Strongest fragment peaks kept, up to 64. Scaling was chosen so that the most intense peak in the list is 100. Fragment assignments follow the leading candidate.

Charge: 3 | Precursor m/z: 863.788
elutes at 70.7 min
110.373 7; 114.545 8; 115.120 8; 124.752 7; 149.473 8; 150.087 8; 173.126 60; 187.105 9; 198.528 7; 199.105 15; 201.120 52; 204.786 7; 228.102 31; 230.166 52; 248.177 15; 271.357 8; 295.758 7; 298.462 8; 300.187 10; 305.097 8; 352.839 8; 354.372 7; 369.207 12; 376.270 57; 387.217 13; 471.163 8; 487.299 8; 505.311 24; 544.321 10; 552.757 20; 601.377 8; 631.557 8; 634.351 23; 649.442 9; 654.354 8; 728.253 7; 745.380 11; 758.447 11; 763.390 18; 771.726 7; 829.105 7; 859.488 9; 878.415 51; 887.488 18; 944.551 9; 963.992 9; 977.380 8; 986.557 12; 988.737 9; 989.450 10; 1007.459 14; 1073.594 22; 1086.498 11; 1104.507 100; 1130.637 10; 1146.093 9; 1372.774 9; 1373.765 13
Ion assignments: y1 +K(tmt) 376.270; y2 +E 505.311; y3 +E 634.351; y4 +E 763.390; y5 +D 878.415; y6 +E 1007.459; y7 +P 1104.507; y7(2+) 552.757; b2 +SL 201.120; b3 +V 300.187; b4 +S 387.217; b9 1130.637; b11 +LE 1372.774; y2-H2O 487.299; y4-H2O 745.380; y6-H2O 989.450; y7-H2O 1086.498; b4-H2O 369.207; a2 173.126; internal-VS 187.105; internal-PEDE 471.163; internal-K(tmt)EG 544.321; whole tag 230.166; b11 M+1 1373.765
Suggested sequence: SLVSVTK(tmt)EGLELPEDEEEK(tmt)
Estimated confidence: firm
Other possibilities: n/a
Explained intensity: 64% | From protein: Heat shock protein HSP 90-beta (Hsp90ab1, P11499) | Residues: 532-550 | Species: Mus musculus | Precursor neutral mass: 2588.342 Da | Order taken from the database: S1-L2, V5-G9, L10-E11

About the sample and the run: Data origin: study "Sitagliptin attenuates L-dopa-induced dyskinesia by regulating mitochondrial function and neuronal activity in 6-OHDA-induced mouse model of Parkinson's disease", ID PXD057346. The sample was obtained from Mus musculus. The study tests whether sitagliptin, an antidiabetic drug, reduces L-dopa-induced dyskinesia in a mouse model of Parkinson's disease made by unilateral 6-OHDA lesion. Lesioned mice received L-dopa with vehicle or with sitagliptin for 11 days, and striatal proteomes were compared by TMT 11-plex labelling with high-pH fractionation. Sample conditions: run type: fraction series; material: striatum; mixed conditions: vehicle + L-dopa and sitagliptin + L-dopa; fraction: fraction 05. Proteins were digested with trypsin. Instrument = Orbitrap Exploris 240; fragmentation = HCD.